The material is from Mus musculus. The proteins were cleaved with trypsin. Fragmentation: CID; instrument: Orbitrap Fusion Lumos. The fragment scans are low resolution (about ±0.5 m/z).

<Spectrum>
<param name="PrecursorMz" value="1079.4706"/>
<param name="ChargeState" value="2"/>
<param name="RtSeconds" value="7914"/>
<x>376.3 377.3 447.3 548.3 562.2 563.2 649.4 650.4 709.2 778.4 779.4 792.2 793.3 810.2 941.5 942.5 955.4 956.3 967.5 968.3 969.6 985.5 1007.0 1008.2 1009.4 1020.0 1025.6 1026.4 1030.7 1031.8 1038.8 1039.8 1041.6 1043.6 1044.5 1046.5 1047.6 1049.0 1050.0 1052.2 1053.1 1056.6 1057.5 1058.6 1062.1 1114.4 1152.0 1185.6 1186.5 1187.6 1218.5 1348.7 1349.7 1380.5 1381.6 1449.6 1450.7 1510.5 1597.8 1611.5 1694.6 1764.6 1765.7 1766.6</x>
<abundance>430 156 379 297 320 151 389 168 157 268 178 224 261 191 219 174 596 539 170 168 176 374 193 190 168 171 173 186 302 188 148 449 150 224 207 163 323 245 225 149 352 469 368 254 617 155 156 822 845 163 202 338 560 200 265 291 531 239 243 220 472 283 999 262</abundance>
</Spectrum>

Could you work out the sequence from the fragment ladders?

Precursor m/z = 1079.4706, charge = 2+, neutral mass = 2156.927 Da.

y fragments, read from the C-terminus, starting with one water and one proton (19.018):
y1 376.3: +357.3 = K(+229.16)
y2 447.3: +71.0 = A
y3 548.3: +101.0 = T
y4 649.4: +101.1 = T
y5 778.4: +129.0 = E
y6 941.5: +163.1 = Y
y7 1056.6: +115.1 = D
y8 1185.6: +129.0 = E
y9 1348.7: +163.1 = Y
y10 1449.6: +100.9 = T
Gap between the last y ion and the whole peptide (MH+): 708.3 = residues left unassigned

b fragments, read from the N-terminus, starting with one proton (1.007):
b 562.2: +561.2 = residues left unassigned
b 709.2: +147.0 = F
b 810.2: +101.0 = T
b 1380.5: +570.3 = residues left unassigned

From these steps alone: [561.2 Da]FTYEDYETTAK[TMT6plex].

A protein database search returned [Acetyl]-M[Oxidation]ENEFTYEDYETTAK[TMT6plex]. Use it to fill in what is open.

[Acetyl]-M[Oxidation]ENE weighs 561.174, for the gap of 561.2.
The peptide's calculated mass is 2156.930 Da.

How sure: 99%
Peak assignments:
376.3 y1
377.3 y1 M+1
447.3 y2
548.3 y3
562.2 b4
563.2 b4 M+1
649.4 y4
650.4 y4 M+1
709.2 b5
778.4 y5
792.2 b6-H2O
793.3 b6-NH3
810.2 b6
941.5 y6
955.4 b7-H2O
1056.6 y7
1057.5 y7 M+1
1185.6 y8
1348.7 y9
1380.5 b10
1449.6 y10
1694.6 b13-NH3
1764.6 b14-H2O
1765.7 b14-NH3
1766.6 b14-NH3 M+1